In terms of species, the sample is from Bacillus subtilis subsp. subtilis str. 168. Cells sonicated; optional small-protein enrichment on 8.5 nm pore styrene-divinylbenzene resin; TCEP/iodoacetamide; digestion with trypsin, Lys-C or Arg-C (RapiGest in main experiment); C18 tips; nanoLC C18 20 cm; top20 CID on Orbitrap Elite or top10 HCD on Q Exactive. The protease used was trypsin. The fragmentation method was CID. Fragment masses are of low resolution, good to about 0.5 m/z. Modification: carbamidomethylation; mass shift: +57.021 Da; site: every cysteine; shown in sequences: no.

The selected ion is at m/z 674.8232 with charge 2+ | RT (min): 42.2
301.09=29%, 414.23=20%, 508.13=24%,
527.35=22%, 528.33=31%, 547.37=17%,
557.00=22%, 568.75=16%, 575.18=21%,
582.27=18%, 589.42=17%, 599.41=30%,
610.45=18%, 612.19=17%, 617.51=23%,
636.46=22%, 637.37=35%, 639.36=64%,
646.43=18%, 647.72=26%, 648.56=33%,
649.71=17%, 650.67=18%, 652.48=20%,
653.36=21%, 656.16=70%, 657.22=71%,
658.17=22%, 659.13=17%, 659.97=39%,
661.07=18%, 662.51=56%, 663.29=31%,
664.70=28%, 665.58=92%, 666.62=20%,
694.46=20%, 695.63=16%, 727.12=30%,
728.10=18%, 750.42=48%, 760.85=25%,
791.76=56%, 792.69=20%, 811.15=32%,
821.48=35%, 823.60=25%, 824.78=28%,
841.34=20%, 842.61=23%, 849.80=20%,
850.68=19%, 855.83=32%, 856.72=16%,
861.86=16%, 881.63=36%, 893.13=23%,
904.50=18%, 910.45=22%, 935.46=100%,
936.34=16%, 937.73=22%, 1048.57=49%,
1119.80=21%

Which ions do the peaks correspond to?
637.37 is y5, 750.42 is y6 +L, 821.48 is y7 +A, 935.46 is y8 +N, 1048.57 is y9 +L, 301.09 is b3 +NDA, 414.23 is b4 +L, 528.33 is b5 +N, 599.41 is b6 +A, 841.34 is b8 +LE, 582.27 is b6-NH3, 694.46 is b7-H2O, 665.58 is prec-H2O^2+, 936.34 is y8 iso1

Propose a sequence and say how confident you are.
NDALNALEETMK, probability 0.99